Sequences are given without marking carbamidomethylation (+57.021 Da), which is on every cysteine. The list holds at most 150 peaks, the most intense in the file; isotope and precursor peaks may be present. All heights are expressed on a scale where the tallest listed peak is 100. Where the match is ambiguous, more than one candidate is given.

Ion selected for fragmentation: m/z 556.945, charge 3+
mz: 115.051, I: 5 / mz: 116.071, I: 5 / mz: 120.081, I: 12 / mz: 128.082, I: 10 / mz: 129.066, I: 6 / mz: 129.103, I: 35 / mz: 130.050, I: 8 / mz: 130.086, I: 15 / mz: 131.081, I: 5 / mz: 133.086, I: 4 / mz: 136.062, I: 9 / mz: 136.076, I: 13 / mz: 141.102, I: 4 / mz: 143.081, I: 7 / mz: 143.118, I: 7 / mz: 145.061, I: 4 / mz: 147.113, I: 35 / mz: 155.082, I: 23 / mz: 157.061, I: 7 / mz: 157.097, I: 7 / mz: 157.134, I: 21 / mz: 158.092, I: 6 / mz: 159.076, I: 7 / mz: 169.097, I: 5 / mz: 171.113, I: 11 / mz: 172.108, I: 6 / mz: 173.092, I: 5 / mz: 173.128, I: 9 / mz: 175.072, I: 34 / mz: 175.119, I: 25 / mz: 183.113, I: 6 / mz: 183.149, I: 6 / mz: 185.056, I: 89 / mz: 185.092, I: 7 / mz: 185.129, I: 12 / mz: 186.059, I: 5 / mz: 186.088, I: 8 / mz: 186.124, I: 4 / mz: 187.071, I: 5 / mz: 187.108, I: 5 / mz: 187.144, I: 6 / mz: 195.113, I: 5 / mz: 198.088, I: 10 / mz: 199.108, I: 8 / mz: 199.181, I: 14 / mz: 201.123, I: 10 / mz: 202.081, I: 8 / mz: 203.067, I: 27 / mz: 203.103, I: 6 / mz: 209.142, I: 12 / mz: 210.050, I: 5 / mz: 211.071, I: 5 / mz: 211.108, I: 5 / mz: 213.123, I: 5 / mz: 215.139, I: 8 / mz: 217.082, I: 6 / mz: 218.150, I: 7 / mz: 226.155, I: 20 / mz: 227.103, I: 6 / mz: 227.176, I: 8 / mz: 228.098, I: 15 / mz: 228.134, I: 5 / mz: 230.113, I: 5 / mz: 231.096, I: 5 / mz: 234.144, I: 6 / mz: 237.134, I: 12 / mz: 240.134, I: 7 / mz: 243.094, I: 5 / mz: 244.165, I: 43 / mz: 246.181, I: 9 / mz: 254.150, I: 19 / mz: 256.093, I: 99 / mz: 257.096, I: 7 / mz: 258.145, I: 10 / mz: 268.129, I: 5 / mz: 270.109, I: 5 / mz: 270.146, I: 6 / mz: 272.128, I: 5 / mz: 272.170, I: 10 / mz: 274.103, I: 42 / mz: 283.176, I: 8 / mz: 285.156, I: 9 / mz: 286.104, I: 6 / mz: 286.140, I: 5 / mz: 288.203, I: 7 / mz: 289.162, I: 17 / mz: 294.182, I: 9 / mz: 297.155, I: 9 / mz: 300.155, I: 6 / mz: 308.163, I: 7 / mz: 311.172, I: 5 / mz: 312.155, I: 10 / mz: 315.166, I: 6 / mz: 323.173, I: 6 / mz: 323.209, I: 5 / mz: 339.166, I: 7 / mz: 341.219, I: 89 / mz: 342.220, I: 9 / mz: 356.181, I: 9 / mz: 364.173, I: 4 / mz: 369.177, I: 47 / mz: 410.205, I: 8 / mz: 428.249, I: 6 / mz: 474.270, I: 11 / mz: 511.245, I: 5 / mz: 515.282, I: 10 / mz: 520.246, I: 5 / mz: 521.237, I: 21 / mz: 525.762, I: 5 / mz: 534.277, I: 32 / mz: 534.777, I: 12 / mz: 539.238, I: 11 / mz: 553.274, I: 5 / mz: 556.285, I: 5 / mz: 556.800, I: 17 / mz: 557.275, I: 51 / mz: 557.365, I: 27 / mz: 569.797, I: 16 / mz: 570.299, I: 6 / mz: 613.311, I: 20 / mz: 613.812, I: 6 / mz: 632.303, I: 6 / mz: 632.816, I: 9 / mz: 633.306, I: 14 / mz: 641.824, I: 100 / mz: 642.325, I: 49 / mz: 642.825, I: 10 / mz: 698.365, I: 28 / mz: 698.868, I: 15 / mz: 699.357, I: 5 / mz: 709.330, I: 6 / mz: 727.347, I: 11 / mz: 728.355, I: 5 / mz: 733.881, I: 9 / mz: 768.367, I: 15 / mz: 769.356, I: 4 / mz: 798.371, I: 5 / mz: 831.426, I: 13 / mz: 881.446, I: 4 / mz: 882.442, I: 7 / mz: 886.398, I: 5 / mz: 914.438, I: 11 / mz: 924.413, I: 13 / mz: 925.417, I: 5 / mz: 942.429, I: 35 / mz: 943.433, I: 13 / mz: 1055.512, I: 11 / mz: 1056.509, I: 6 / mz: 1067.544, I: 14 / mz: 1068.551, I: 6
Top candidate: DSALGSAPSRPDSSPPK
Assignment confidence: 0.99
Chemical formula: C69H113N21O27 | Calculated mass: 1667.8115 Da | Bond coverage: 11 of 16 | Protein: Protein-tyrosine-phosphatase (CELE_Y113G7C.1, Q9XWA6) | Observed mass: 1667.813 Da
Annotation:
641.824  y13++
256.093  b3-H2O
185.056  b2-H2O
341.219  y3
642.325  y13++ isotope
369.177  b4-H2O
244.165  y2
274.103  b3
147.113  y1
129.103  y1-H2O
175.072  a2
534.277  y10++
698.365  y14++
203.067  b2
157.134  int AL-CO
226.155  y2-H2O
613.311  y12++
569.797  y11++
130.086  y1-NH3
698.868  y14++ isotope
1067.544  y10
633.306  y13-NH3++
534.777  y10++ isotope
185.129  int AL
171.113  y3++
515.282  y5
258.145  y5++
642.825  y13++ 2nd isotope
342.220  y3 isotope
632.816  y13-H2O++
733.881  y15++
159.076  int SA
257.096  b3-H2O isotope
157.097  int PS-CO
185.092  int PS
613.812  y12++ isotope
570.299  y11++ isotope
428.249  y4
1068.551  y10 isotope
131.081  int SA-CO
323.209  y3-H2O
553.274  int PSRPD
169.097  int AP
525.762  y10-NH3++
186.059  b2-H2O isotope
195.113  int PP
141.102  int AP-CO
145.061  int GS

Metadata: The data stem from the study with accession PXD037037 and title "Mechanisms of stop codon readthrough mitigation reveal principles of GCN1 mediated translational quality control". Organisms in this study: Caenorhabditis elegans and Homo sapiens. The digest was prepared with trypsin. The instrument in this experiment was Q Exactive HF; ions were fragmented by HCD.